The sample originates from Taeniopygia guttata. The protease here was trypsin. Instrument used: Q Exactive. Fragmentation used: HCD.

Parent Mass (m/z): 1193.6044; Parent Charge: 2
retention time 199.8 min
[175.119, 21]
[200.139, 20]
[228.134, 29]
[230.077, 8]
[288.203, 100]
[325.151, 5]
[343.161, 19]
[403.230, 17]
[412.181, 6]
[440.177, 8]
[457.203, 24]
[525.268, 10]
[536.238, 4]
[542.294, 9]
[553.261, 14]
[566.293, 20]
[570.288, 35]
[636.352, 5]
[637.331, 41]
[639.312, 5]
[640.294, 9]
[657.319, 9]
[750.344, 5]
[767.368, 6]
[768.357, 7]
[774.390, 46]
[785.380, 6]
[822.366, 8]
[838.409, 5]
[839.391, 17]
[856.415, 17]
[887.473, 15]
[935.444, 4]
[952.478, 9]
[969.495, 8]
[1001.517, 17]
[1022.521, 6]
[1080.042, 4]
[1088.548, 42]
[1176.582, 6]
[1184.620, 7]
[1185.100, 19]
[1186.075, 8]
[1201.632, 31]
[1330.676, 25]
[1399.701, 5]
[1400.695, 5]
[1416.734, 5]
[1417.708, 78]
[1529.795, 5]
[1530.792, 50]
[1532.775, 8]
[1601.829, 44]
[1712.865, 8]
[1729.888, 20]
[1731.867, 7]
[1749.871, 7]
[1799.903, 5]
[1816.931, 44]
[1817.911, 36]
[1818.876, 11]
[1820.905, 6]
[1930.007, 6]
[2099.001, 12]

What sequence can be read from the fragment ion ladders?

Precursor neutral mass is 2385.194 Da (m/z 1193.6044, charge state 2+).

y ladder as read from the C-terminus, with water plus a proton (19.018) as the base:
y1 175.119: +156.101 = R
y2 288.203: +113.084 = L/I
y3 403.230: +115.027 = a gap consistent with D
y4 566.293: +163.063 = Y
y5 637.331: +71.038 = A
y6 774.390: +137.059 = H
y7 887.473: +113.083 = L/I
y8 1001.517: +114.044 = N
y9 1088.548: +87.031 = S
y10 1201.632: +113.084 = L/I
y11 1330.676: +129.044 = E
y12 1417.708: +87.032 = S
y13 1530.792: +113.084 = L/I
y14 1601.829: +71.037 = A
y15 1729.888: +128.059 = Q
y16 1816.931: +87.043 = S
y17 1930.007: +113.076 = L/I
The gap from the last y ion to the whole peptide (MH+) is 456.19, which corresponds to a gap, left open

b series | from N-terminus | start H+ (1.007):
b2 228.134: +227.127 = a gap that may be A + R, or L/I + N, or Q + V (this step gives no order)
b3 343.161: +115.027 = D
b4 457.203: +114.042 = N
b5 570.288: +113.085 = L/I
b6 657.319: +87.031 = S
b7 785.380: +128.061 = Q
b8 856.415: +71.035 = A
b9 969.495: +113.080 = L/I
b 1749.871: +780.376 = a gap, left open
b 1820.905: +71.034 = A
b 2099.001: +278.096 = a gap that may be D + Y, or F + M (this step gives no order)
Taking water and the last b ion from MH+ leaves 269.19 = a gap that may be L/I + R (this step gives no order)

The steps fix (227.127 Da)DNLSQALSELSNLHAY(115.027 Da)LR, where a mass stands for residues that they leave open. I and L are not distinguished.

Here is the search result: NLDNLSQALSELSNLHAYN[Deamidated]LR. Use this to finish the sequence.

227.127 = NL (calculated 227.127)
115.027 = N[Deamidated] (calculated 115.027)
The peptide's calculated mass is 2385.192 Da.

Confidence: 99%
Peaks accounted for: 175.119 (y1), 288.203 (y2), 403.230 (y3), 566.293 (y4), 637.331 (y5), 774.390 (y6), 887.473 (y7), 1001.517 (y8), 1088.548 (y9), 1201.632 (y10), 1330.676 (y11), 1417.708 (y12), 1530.792 (y13), 1601.829 (y14), 1729.888 (y15), 1816.931 (y16), 1930.007 (y17), 1022.521 (y18^2), 1080.042 (y19^2), 228.134 (b2), 343.161 (b3), 457.203 (b4), 570.288 (b5), 657.319 (b6), 785.380 (b7), 856.415 (b8), 969.495 (b9), 1749.871 (b16), 1820.905 (b17), 2099.001 (b19), 1399.701 (y12-18), 1712.865 (y15-17), 1799.903 (y16-17), 325.151 (b3-18), 440.177 (b4-17), 553.261 (b5-17), 639.312 (b6-18), 640.294 (b6-17), 767.368 (b7-18), 768.357 (b7-17), 838.409 (b8-18), 839.391 (b8-17), 952.478 (b9-17), 1731.867 (b16-18), 200.139 (a2), 542.294 (a5), 1185.100 (prec-17^2), 230.077 (int DN), 1400.695 (y12-18 M+1)